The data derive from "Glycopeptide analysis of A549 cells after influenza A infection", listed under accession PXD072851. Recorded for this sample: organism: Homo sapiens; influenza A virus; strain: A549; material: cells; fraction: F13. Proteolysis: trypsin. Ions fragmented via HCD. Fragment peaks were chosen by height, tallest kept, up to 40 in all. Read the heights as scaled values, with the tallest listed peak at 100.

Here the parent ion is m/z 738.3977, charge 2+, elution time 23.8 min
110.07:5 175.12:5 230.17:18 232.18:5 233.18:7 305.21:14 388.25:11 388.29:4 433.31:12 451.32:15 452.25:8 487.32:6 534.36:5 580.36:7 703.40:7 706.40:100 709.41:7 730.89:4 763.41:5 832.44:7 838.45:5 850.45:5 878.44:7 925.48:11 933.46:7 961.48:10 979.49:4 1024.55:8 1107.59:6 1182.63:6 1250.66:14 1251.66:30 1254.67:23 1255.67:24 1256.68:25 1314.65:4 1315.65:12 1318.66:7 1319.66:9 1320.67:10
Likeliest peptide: (+304.21)-M(+15.99)VSEEEK(+304.21) - very likely, 90%
Elemental formula: C50[13C]14H108N10[15N]4O22S; Theoretical neutral mass: 1474.7834 Da; Share of listed intensity explained: 45%; Cleavages seen: 6 of 6; From protein: Coiled-coil domain-containing protein 43 (CCDC43, Q96MW1); Residues: 119-125; Residues the ladder does not order: none
Explained peaks:
* 451.32 = y1
* 580.36 = y2
* 709.41 = y3
* 838.45 = y4
* 925.48 = y5
* 1024.55 = y6
* 452.25 = b1
* 433.31 = y1-H2O
* 487.32 = b2-CH4SO
* 703.40 = b4-CH4SO
* 832.44 = b5-CH4SO
* 961.48 = b6-CH4SO
* 706.40 = p-CH4SO++
* 305.21 = whole tag